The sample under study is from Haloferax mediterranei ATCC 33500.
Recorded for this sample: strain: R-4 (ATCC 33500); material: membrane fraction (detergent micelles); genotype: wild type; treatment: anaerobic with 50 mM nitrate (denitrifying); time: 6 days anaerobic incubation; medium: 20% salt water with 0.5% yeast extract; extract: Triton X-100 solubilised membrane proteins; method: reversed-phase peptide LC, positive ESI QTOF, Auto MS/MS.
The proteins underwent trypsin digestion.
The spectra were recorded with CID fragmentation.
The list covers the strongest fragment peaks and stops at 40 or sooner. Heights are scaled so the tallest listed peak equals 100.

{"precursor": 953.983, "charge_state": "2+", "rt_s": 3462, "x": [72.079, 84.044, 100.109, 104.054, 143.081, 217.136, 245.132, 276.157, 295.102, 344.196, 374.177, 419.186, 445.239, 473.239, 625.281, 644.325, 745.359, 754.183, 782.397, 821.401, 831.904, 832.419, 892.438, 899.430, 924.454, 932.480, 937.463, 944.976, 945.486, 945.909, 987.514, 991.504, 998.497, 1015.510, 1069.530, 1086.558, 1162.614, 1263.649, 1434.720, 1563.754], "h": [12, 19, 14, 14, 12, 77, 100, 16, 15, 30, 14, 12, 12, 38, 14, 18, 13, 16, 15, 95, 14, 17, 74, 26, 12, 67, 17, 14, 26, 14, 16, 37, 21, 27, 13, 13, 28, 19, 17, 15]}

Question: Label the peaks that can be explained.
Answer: 245.13 b2, 821.40 y7, 217.14 a2, 892.44 y8, 473.24 b4, 991.50 y9, 344.20 b3, 1162.61 y10, 1015.51 b9, 945.49 p-NH3++, 899.43 b8-NH3, 998.50 b9-NH3, 84.04 imm E-H2O, 1263.65 y11, 1434.72 y13, 276.16 y2, 1563.75 y14, 782.40 y14++, 104.05 imm M, 625.28 y5, 944.98 p-H2O++, 831.90 y15++, 1086.56 b10, 1069.53 b10-NH3, 745.36 b7, 72.08 imm V

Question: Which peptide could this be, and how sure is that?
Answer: {"MLVEGNTK(+43.01)VAPVYEGEK": "90%"}